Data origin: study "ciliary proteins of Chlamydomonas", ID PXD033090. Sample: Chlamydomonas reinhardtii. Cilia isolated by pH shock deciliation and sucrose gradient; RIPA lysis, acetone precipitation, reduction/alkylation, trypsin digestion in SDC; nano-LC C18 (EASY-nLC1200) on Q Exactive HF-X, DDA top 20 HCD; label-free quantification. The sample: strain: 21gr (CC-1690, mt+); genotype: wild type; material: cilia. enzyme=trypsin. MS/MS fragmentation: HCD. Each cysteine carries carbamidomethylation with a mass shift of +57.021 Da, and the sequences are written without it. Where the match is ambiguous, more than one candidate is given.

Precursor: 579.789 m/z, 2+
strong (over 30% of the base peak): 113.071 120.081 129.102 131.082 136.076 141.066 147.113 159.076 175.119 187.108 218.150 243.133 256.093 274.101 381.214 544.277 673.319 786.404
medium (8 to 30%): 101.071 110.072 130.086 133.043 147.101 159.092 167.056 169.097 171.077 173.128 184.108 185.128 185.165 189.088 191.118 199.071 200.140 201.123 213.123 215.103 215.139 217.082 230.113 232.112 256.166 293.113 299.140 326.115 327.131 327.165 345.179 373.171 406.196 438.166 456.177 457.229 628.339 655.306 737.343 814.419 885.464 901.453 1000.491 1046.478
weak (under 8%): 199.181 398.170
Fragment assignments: 147.113 [y1], 218.150 [y2], 381.214 [y3], 544.277 [y4], 673.319 [y5], 786.404 [y6], 885.464 [y7], 1000.491 [y8], 159.076 [b2], 274.101 [b3], 373.171 [b4], 129.102 [y1-H2O], 130.086 [y1-NH3], 200.140 [y2-H2O], 201.123 [y2-NH3], 655.306 [y5-H2O], 141.066 [b2-H2O], 256.093 [b3-H2O], 131.082 [a2], 345.179 [a4], 187.108 [int DV-CO], 189.088 [int TD-CO], 199.071 [int TD-H2O], 215.103 [int DV], 215.139 [int IE-CO], 217.082 [int TD], 243.133 [int IE], 293.113 [int EY], 299.140 [int YY-CO], 327.131 [int YY], 398.170 [int YYA], 406.196 [int IEY], 438.166 [int EYY-H2O], 456.177 [int EYY], 457.229 [int DVIE], 136.076 [imm. Y]
Candidates: {"GTDVIEYYAK": "99%"}
Modified residues: none
Monoisotopic mass: 1157.5605 Da
Share of listed intensity explained: 73%
Cleavages seen: 8 of 9
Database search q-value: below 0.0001
Observed mass: 1157.563 Da
Order taken from the database: G1-T2